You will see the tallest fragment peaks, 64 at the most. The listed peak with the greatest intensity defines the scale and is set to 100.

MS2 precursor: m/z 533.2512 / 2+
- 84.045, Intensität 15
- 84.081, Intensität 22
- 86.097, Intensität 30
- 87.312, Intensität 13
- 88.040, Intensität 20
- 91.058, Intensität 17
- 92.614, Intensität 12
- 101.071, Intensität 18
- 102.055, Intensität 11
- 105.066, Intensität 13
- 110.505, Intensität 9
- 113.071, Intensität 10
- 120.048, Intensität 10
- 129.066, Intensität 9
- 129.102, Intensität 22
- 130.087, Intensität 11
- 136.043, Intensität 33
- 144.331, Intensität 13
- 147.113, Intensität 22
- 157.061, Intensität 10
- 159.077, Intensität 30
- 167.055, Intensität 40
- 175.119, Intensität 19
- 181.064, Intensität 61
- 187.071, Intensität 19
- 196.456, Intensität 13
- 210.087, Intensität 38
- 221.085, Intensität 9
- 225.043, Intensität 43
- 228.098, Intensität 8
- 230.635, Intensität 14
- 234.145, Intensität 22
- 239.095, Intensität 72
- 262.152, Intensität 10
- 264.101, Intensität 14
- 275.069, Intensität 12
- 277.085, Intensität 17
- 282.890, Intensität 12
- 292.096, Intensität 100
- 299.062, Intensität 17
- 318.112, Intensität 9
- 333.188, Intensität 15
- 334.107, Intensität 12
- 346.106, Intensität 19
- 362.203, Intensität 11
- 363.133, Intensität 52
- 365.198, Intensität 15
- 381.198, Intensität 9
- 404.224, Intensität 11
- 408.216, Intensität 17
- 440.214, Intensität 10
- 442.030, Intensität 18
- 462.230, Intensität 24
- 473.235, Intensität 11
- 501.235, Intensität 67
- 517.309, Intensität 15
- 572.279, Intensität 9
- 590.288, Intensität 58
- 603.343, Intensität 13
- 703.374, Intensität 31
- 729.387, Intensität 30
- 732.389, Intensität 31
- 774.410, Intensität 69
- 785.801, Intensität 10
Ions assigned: immonium E-H2O (84.045), immonium K-NH3 (84.081), immonium L/I (86.097), a1 (88.040), immonium Q (101.071), immonium E (102.055), y1-H2O (129.102), y1-NH3 (130.087), y1 (147.113), a2 (159.077), b2 (187.071), y2 (234.145), b3 (334.107), y3 (362.203), y7-CH4SO^2 (408.216), y7^2 (440.214), y4-NH3 (473.235), y5 (603.343), y6 (732.389)
First choice: DAM[Oxidation]ELQQSK
Confidence: fairly high, 90%
Alternatives: nothing close
Mods: oxidation on M3 | Elemental formula: C42H72N12O18S | Precursor mass error: +6.6 ppm | Explained intensity: 24% | Protein: Protein FAM76B (FAM76B, A0A671VK56) | Species: Sparus aurata | Order taken from the database: D1-A2, L5-Q6

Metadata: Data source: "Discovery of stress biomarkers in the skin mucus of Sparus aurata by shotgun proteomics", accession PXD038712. The specimen is from Sparus aurata. Conditions of this sample: material: skin mucus; treatment: hypoxia. Proteolysis: trypsin. Acquisition instrument: Q Exactive.